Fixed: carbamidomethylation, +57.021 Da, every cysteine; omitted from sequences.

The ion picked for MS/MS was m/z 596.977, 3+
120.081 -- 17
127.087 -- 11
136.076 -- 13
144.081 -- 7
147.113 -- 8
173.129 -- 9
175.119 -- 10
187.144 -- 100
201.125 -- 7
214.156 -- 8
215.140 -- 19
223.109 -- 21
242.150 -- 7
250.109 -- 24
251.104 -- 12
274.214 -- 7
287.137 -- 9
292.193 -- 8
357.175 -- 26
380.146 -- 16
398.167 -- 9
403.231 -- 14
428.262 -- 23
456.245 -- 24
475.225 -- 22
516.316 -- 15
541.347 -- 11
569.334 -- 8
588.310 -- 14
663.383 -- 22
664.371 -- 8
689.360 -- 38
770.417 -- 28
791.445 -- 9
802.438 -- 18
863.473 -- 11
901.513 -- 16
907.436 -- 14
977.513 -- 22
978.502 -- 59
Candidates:
#1 NIEVLEGNEQFINAAK [99%]
Explained intensity: 21%; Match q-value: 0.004; Measured neutral mass: 1787.909 Da; Specificity: one end was not made by the enzyme
Marked peaks: {"120.081": "immonium F", "147.113": "y1", "201.125": "y2-NH3", "357.175": "b3", "403.231": "y4", "456.245": "b4", "516.316": "y5", "569.334": "b5", "663.383": "y6", "791.445": "y7"}

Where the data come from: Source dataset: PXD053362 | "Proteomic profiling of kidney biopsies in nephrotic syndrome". The sample under study is from Homo sapiens. Recorded for this sample: material: laser-microdissected kidney biopsy tissue (FFPE); clinical group: idiopathic nephrotic syndrome. The proteins underwent trypsin digestion. Instrument: Orbitrap Exploris 480; fragmentation: HCD.